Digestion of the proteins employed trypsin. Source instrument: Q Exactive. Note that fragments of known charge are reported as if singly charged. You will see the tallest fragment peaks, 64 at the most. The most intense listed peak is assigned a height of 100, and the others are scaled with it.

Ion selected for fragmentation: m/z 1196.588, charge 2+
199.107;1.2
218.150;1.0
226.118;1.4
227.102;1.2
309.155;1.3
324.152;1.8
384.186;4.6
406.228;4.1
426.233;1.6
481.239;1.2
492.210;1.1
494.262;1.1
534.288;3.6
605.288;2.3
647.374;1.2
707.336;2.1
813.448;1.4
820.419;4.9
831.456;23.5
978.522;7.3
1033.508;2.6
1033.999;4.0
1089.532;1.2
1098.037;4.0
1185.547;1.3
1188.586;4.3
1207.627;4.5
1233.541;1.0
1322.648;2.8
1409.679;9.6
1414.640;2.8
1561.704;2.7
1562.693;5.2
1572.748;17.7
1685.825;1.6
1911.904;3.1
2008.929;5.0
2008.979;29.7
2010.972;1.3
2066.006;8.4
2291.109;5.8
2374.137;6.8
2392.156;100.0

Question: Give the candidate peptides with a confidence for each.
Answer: TPQGPPEIYSDTQFPSLQSTAK (near certain)

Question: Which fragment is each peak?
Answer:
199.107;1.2 [b2]
218.150;1.0 [y2]
226.118;1.4 [int(PQ)]
227.102;1.2 [int(PE)]
309.155;1.3 [b3-H2O]
324.152;1.8 [int(PPE)]
384.186;4.6 [b4]
406.228;4.1 [y4]
426.233;1.6 [int(PSLQ)]
481.239;1.2 [b5]
492.210;1.1 [int(DTQF)]
494.262;1.1 [?]
534.288;3.6 [y5]
605.288;2.3 [?]
647.374;1.2 [y6]
707.336;2.1 [b7]
813.448;1.4 [y8-H2O]
820.419;4.9 [b8]
831.456;23.5 [y8]
978.522;7.3 [y9]
1033.508;2.6 [y19^2+]
1033.999;4.0 [?]
1089.532;1.2 [?]
1098.037;4.0 [?]
1185.547;1.3 [b11]
1188.586;4.3 [?]
1207.627;4.5 [y11]
1233.541;1.0 [?]
1322.648;2.8 [y12]
1409.679;9.6 [y13]
1414.640;2.8 [b13]
1561.704;2.7 [b14]
1562.693;5.2 [?]
1572.748;17.7 [y14]
1685.825;1.6 [y15]
1911.904;3.1 [y17]
2008.929;5.0 [?]
2008.979;29.7 [y18]
2010.972;1.3 [?]
2066.006;8.4 [y19]
2291.109;5.8 [y21]
2374.137;6.8 [?]
2392.156;100.0 [prec]

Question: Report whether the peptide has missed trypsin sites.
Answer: Missed cleavages: none.

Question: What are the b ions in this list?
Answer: b2, b4, b5, b7, b8, b11, b13 and b14.

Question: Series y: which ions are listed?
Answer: y2, y4, y5, y6, y8, y9, y11, y12, y13, y14, y15, y17, y18, y19 and y21.

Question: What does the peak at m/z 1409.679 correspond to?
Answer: The ion at m/z 1409.679 is y13, corresponding to the last 13 residues (SDTQFPSLQSTAK), charge 1+.